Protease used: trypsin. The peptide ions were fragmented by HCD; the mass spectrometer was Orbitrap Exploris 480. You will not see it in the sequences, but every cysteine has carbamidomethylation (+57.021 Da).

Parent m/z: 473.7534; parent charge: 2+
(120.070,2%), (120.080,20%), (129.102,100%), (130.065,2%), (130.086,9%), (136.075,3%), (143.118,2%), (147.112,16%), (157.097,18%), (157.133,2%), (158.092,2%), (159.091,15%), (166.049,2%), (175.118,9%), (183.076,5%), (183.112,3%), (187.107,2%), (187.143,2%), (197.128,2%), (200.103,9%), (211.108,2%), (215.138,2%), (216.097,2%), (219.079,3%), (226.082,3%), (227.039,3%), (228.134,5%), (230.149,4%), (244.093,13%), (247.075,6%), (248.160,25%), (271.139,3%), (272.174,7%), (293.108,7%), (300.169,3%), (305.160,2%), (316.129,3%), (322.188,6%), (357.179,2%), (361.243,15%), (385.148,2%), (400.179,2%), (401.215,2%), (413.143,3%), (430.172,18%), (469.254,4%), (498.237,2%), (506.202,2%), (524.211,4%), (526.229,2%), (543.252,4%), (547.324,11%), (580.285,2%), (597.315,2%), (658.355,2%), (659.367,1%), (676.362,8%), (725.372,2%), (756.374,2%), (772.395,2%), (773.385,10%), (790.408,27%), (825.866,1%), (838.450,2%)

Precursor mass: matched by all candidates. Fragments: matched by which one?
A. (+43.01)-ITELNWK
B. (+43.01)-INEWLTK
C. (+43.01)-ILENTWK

Option B, (+43.01)-INEWLTK.

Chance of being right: 90%
Assigned peaks: a1 129.102, y1-NH3 130.086, y1 147.112, b1 157.097, immonium W 159.091, internal LT-CO 187.143, internal LT-H2O 197.128, internal LT 215.138, internal NE-CO 216.097, internal NE-H2O 226.082, y2-H2O 230.149, internal NE 244.093, y2 248.160, b2 271.139, internal WL-CO 272.174, internal WL 300.169, internal EW 316.129, y3 361.243, b3 400.179, internal WLT 401.215, internal NEW 430.172, internal NEWL 543.252, y4 547.324, y5-H2O 658.355, y5 676.362, y6-H2O 772.395, y6-NH3 773.385, y6 790.408